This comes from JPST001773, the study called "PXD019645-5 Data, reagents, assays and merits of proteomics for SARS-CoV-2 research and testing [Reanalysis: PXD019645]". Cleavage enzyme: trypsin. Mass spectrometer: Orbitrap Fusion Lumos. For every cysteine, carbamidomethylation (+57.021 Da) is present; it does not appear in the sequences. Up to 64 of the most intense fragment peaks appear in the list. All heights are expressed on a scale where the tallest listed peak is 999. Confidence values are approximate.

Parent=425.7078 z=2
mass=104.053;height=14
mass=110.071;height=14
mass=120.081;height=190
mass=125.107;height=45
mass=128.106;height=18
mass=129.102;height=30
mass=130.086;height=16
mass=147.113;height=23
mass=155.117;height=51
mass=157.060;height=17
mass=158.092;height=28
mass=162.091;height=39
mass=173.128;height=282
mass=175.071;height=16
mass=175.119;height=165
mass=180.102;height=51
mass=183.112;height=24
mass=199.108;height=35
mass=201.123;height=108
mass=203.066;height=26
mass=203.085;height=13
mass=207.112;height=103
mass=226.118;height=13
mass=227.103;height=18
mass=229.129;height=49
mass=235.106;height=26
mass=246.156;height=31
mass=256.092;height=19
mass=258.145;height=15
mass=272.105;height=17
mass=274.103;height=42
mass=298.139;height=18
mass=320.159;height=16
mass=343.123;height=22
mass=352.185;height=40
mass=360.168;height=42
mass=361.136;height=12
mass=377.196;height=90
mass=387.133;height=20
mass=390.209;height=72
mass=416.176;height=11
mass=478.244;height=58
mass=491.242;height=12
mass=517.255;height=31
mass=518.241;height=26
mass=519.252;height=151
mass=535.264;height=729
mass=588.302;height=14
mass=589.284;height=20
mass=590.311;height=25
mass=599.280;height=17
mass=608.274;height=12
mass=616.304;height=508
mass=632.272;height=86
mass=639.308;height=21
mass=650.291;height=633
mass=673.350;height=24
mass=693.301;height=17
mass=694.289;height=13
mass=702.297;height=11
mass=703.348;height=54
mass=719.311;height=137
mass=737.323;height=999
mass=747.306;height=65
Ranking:
#1 LSDGTMAR [secure, 99%]
Elemental formula: C33H59N11O13S | Calculated mass: 849.4015 Da | Error: -0.5 ppm | Explained intensity: 65% | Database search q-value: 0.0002 | Neutral mass: 849.401 Da
Identified fragments: y1 +R (175.119), y2 +A (246.156), y3 +M (377.196), y4 +T (478.244), y5 +G (535.264), y6 +D (650.291), y7 +S (737.323), b2 +LS (201.123), y1-NH3 (158.092), y2-NH3 (229.129), y3-NH3 (360.168), y5-H2O (517.255), y5-NH3 (518.241), y7-H2O (719.311), b2-H2O (183.112), b3-H2O (298.139), a2 (173.128), internal SD-CO (175.071), internal SD (203.066), internal MA (203.085), internal DGT-H2O (256.092), internal DGT (274.103), internal SDGT (361.136), imm M (104.053)